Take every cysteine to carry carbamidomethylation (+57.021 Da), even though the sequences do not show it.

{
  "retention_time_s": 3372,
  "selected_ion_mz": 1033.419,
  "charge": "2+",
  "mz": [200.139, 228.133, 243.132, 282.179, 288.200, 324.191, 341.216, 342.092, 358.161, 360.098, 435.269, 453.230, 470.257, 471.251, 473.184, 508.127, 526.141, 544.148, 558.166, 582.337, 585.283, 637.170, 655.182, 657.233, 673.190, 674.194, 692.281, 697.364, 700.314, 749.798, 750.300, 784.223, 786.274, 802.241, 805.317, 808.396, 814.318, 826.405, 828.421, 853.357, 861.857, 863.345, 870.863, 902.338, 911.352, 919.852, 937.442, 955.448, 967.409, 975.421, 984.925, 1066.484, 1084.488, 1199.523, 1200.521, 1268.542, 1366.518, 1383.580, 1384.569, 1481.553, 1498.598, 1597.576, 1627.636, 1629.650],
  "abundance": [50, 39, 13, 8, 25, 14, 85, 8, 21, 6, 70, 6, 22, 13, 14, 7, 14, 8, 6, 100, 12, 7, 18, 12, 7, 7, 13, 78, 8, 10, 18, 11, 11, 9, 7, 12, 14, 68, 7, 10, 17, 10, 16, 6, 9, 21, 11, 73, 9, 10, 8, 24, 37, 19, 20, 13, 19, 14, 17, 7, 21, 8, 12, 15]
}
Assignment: NLLEDDS[Phospho]DEEEDFFLR
Confidence: 99%
Modifications: phosphorylation on S7
Elemental formula: C85H125N20O38P
Calculated mass: 2064.8201 Da
Bonds covered: 13 of 15
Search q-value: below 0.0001
Order not fixed by the main ion series: N1-L2, L15-R16
Fragment annotation:
- 582.34: y4
- 341.22: b3
- 697.36: y5
- 955.45: y7
- 435.27: y3
- 826.41: y6
- 200.14: a2
- 228.13: b2
- 1084.49: y8
- 288.20: y2
- 1066.48: y8-H2O
- 470.26: b4
- 1498.60: y12-H3PO4
- 919.85: y14(2+)
- 358.16: int LED
- 1200.52: y9 13C
- 1366.52: y10
- 1199.52: y9
- 870.86: y14-H3PO4(2+)
- 1383.58: y11-H3PO4
- 814.32: y13-H3PO4(2+)
- 473.18: int LEDD
- 324.19: b3-NH3
- 1268.54: y10-H3PO4
- 692.28: y11-H3PO4(2+)
- 243.13: int LE
- 1627.64: y13-H3PO4
- 808.40: y6-H2O
- 585.28: b5
- 937.44: y7-H2O
- 749.80: y12-H3PO4(2+)
- 700.31: b6
- 1481.55: y11
- 453.23: b4-NH3

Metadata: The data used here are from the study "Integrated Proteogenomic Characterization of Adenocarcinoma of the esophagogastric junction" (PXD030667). Sample: Homo sapiens. The peptides come from proteins digested with trypsin. Spectrometer: autoflex.